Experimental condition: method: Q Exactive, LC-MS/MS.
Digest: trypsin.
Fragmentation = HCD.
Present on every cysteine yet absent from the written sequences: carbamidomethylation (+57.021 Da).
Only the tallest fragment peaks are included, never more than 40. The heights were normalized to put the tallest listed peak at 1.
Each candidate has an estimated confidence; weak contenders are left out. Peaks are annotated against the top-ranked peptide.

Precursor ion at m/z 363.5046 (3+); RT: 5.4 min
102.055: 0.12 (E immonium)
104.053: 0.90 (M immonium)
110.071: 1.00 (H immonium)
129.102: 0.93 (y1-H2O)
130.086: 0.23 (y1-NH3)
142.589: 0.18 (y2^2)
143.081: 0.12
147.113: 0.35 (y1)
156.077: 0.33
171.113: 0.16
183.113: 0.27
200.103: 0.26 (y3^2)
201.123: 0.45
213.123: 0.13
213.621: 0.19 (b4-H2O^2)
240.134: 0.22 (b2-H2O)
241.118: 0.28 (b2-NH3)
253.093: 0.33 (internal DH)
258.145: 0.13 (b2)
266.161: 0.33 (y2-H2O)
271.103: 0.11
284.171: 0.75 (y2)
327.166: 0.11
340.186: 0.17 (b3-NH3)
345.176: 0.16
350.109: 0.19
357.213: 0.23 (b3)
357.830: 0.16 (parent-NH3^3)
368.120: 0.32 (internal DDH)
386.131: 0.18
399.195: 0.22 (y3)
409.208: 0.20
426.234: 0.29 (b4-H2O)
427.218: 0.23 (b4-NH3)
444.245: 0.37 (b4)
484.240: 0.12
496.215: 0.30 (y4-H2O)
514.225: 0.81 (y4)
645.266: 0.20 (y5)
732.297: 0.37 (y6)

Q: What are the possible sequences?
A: KEVSMDDHK - confident, 99%

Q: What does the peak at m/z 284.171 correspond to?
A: m/z 284.171 is y2: the last 2 residues (HK), charge 1+.

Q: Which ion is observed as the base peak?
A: What appears at m/z 110.071 is H immonium, namely the immonium ion of histidine.

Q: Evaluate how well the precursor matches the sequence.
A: The m/z should be 363.5062 in theory, so the error is -4.4 ppm.